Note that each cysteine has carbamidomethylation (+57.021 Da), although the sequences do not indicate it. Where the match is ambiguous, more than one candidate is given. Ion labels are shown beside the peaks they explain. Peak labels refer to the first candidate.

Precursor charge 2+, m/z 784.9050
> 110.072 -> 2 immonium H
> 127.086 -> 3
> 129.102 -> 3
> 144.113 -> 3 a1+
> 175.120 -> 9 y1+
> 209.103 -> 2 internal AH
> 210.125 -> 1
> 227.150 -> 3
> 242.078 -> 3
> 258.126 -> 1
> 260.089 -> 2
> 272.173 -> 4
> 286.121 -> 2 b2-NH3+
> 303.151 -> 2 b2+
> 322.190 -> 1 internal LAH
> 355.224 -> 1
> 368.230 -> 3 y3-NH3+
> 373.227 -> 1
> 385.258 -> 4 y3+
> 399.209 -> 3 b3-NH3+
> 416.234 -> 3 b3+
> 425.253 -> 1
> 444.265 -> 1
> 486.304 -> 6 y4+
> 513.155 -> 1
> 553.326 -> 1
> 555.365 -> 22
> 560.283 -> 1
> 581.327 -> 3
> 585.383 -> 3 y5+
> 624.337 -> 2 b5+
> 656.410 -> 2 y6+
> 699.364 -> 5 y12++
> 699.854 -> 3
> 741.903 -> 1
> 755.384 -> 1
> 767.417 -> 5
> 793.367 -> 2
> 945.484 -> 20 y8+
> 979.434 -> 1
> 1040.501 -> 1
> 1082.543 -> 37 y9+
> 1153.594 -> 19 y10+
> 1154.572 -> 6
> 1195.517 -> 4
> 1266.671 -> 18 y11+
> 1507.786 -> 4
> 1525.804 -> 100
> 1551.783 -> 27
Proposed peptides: {"K[+43.0058]MLAHCEAVTPIR": "70%", "[+43.0058]-KMLAHCEAVTPIR": "20%"}
Measured neutral mass: 1567.795 Da

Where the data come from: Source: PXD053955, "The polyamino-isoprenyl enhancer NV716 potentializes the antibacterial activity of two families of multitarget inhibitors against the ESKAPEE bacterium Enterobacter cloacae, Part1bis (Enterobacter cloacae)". Sample organism: Enterobacter cloacae. Sample details: strain: ATCC 23355; material: cell lysate; extract: streptavidin enrichment of click-labelled proteins. Proteins were proteolysed with trypsin. MS/MS acquired on Q Exactive Plus. These are deconvoluted peaks, so an ion of higher charge, the precursor included, can appear at its 1+ m/z.